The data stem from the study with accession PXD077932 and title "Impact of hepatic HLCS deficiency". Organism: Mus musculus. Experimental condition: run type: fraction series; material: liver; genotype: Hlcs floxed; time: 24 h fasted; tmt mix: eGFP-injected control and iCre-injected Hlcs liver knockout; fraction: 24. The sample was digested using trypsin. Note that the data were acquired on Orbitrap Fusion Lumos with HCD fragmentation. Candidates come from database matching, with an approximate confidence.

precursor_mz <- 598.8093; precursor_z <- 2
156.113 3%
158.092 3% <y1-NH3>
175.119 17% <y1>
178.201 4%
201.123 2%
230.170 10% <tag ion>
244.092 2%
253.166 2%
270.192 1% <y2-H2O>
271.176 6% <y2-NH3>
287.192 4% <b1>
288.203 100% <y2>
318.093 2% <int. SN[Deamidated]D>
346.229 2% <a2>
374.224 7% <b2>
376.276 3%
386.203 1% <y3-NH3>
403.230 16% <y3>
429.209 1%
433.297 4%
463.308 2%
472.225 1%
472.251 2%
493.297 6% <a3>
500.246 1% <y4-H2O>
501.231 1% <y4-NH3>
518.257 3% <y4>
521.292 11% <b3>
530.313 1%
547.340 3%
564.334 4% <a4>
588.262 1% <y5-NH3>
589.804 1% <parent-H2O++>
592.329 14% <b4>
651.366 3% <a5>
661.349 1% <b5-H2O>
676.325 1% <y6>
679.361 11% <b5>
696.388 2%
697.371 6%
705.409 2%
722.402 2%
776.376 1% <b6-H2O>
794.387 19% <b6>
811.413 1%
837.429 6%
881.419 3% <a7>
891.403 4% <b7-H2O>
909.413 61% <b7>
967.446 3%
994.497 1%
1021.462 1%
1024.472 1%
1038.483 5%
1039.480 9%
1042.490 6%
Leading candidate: [TMT6plex]-GSFASN[Deamidated]DIR, probability 99%
Elemental formula: C48[13C]4H82N13[15N]O18 | Precursor error: +0.4 ppm | Matched intensity: 81% | Protein match: Microsomal triglyceride transfer protein large subunit (Mttp, O08601) | Residues: 417-425 | Protein's organism: Mus musculus | Neutral mass: 1195.604 Da